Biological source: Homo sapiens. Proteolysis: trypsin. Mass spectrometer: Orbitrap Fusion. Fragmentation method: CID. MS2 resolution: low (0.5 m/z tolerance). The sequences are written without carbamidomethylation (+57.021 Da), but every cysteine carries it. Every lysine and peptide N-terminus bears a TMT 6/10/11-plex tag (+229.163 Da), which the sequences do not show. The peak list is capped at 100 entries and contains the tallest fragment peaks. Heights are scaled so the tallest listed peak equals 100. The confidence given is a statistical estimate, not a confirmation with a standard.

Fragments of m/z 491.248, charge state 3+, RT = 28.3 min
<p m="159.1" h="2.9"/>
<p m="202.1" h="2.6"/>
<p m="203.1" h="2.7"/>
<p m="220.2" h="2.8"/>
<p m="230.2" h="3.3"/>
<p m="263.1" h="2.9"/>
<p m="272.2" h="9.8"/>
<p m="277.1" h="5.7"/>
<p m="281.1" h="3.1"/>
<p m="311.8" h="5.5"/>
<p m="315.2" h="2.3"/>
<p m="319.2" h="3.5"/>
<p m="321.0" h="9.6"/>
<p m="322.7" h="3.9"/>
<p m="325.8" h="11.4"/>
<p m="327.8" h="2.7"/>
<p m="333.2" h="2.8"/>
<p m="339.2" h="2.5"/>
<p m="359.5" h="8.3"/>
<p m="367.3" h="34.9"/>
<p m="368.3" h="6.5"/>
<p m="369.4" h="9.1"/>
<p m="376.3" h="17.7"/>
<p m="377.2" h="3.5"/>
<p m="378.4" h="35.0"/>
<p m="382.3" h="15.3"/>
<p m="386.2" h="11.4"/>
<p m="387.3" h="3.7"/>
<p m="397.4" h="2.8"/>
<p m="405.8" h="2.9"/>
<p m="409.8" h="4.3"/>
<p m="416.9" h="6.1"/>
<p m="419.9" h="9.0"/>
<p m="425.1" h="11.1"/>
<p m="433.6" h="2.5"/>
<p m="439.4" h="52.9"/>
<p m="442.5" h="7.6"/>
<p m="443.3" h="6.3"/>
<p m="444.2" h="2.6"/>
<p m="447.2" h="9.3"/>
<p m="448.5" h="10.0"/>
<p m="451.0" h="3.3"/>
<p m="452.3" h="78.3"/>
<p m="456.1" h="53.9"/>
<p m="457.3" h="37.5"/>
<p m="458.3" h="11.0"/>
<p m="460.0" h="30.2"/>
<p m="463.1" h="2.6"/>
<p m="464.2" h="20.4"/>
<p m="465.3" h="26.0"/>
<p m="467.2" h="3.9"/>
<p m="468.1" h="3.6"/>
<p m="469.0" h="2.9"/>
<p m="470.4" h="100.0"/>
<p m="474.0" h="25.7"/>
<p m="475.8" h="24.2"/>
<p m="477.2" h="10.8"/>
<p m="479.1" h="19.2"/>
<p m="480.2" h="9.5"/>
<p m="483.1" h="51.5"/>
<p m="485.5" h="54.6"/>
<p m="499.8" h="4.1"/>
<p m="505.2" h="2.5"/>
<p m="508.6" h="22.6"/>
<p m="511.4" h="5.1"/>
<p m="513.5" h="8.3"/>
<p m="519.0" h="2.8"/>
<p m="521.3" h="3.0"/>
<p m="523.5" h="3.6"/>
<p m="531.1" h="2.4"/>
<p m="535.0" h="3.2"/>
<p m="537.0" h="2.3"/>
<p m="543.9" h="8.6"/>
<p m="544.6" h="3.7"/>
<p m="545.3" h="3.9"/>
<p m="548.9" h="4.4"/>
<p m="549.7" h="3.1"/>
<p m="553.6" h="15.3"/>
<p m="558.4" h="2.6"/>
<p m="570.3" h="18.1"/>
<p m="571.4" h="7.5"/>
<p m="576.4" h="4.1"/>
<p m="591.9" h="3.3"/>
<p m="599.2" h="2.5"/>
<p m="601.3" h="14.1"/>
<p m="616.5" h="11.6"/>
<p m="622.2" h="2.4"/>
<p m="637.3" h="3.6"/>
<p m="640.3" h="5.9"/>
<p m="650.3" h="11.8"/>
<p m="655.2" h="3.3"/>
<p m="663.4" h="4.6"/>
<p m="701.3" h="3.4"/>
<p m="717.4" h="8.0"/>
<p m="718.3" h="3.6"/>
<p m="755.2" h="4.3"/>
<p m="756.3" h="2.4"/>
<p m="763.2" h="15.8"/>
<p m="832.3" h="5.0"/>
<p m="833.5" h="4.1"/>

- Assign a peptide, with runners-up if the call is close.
  HWSDM(ox)LANPR, 99%

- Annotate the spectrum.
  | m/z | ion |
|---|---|
| 272.2 | y2+ |
| 386.2 | y3+ |
| 457.3 | y4+ |
| 570.3 | y5+ |
| 717.4 | y6+ |
| 359.5 | y6++ |
| 460.0 | y8++ |
| 553.6 | y9++ |
| 367.3 | b1+ |
| 378.4 | b4++ |
| 508.6 | b6++ |
| 543.9 | b7++ |
| 601.3 | b8++ |
| 439.4 | y4-H2O+ |
| 339.2 | a1+ |
| 485.5 | p-H2O+++ |
| 159.1 | imm(W) |
| 387.3 | y3+ iso1 |
| 458.3 | y4+ iso1 |
| 571.4 | y5+ iso1 |
| 718.3 | y6+ iso1 |

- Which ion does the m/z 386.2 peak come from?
  The ion y3+ accounts for m/z 386.2: the last 3 residues (NPR), charge 1+.